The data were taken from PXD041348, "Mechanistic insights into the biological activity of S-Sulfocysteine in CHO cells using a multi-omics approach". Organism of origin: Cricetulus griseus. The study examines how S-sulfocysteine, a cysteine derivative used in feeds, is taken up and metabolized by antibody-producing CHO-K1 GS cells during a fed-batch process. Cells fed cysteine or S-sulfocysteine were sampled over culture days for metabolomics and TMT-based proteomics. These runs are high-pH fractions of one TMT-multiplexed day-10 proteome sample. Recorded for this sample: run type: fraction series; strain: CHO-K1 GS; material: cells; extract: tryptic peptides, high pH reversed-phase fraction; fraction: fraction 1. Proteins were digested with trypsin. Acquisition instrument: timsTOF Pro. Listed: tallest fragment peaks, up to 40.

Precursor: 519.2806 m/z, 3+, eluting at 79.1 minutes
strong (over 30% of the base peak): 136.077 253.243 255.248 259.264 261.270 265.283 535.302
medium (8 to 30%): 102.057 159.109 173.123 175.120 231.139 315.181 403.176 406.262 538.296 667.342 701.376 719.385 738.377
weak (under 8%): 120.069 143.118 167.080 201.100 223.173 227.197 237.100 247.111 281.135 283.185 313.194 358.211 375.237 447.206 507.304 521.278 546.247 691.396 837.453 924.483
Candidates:
1) [+304.2071]-TEPSVAEYTVR (confidence 99%)
Mods: a TMTpro tag on the N-terminus; Molecular formula: C62[13C]7H111N15[15N]2O23; Error: -0.9 ppm; Matched intensity: 39%; Observed mass: 1554.820 Da; Order taken from the database: T9-V10
Identified fragments: y1 +R 175.120; y3 +TV 375.237; y4 +Y 538.296; y5 +E 667.342; y6 +A 738.377; y7 +V 837.453; y8 +S 924.483; b1 +[+304.2071]-T 406.262; b2 +E 535.302; b4 +PS 719.385; y3-NH3 358.211; y4-NH3 521.278; b4-H2O 701.376; a2 507.304; a4 691.396; imm(Y) 136.077